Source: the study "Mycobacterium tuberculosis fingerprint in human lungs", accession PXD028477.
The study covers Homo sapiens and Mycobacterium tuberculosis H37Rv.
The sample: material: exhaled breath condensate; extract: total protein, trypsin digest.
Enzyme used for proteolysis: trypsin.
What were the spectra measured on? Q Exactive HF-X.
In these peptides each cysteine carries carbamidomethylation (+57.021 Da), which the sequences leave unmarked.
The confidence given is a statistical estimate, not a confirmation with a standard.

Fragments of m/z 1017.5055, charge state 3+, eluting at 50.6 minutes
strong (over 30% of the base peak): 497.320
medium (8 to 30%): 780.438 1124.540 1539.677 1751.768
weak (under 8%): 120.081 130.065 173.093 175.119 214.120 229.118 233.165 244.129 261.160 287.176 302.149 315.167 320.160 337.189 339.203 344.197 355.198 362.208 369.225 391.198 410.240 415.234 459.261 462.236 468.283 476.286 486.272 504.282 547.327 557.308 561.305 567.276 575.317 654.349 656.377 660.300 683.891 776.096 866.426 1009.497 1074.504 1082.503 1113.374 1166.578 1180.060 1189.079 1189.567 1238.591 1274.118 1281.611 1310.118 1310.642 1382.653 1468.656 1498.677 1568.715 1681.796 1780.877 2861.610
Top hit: LFTAAAVEPDPGTVIADTDEQEPADPPRK
Assignment confidence: 0.99
Chemical formula: C133H208N34O48 | Monoisotopic mass: 3049.4880 Da | Precursor error: +2.2 ppm | Share of listed intensity explained: 76% | Cleavages seen: 14 of 28 | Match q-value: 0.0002
Fragment matches:
y4+	497.320
y7+	780.438
y10+	1166.578
y11+	1281.611
y12+	1382.653
y14+	1568.715
y15+	1681.796
y16+	1780.877
y21++	1124.540
y22++	1189.079
y23++	1238.591
y24++	1274.118
b2+	261.160
b3+	362.208
b5+	504.282
b6+	575.317
y19-H2O++	1009.497
y22-H2O++	1180.060
b3-H2O+	344.197
b4-H2O+	415.234
b5-H2O+	486.272
b6-H2O+	557.308
b7-H2O+	656.377
a2+	233.165
a5+	476.286
a6+	547.327
internal TA	173.093
internal AAA	214.120
internal VE	229.118
internal TAA	244.129
internal FTA-H2O	302.149
internal TAAA	315.167
internal FTA	320.160
internal PGTV	355.198
internal FTAA	391.198
internal PGTVI	468.283
internal PDPGTV	567.276
Imm-F	120.081